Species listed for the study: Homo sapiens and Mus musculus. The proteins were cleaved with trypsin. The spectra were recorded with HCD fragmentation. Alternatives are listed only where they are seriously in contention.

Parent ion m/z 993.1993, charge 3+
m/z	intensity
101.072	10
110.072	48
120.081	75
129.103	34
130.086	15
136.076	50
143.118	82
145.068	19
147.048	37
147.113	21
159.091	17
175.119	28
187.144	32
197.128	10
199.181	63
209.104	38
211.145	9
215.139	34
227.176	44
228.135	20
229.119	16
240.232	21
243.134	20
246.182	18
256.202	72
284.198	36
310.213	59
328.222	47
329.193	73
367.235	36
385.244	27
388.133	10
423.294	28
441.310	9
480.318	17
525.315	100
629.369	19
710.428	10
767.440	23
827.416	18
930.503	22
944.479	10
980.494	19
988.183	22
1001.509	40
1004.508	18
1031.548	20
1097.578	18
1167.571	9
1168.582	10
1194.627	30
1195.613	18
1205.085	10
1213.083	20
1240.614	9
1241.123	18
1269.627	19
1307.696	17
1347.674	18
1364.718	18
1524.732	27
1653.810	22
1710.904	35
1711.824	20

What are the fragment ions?
175.12 -> y1, 329.19 -> y3, 525.32 -> y5, 710.43 -> y6, 767.44 -> y7, 930.50 -> y8, 1031.55 -> y9, 1194.63 -> y10, 1307.70 -> y11, 1364.72 -> y12, 1524.73 -> y13, 227.18 -> b2, 328.22 -> b3, 441.31 -> b4, 310.21 -> b3-H2O, 423.29 -> b4-H2O, 1653.81 -> b15-NH3, 199.18 -> a2, 388.13 -> internal EEE, 101.07 -> immonium Q, 136.08 -> immonium Y

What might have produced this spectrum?
IITILEEEVQVSVC(+57.02)GLYTYGK(+57.02)PVPGR
Assignment confidence: fairly high

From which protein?
Alpha-2-macroglobulin (A2M, Q7SIH1, Bos taurus), residues 238 to 263.

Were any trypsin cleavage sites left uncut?
No.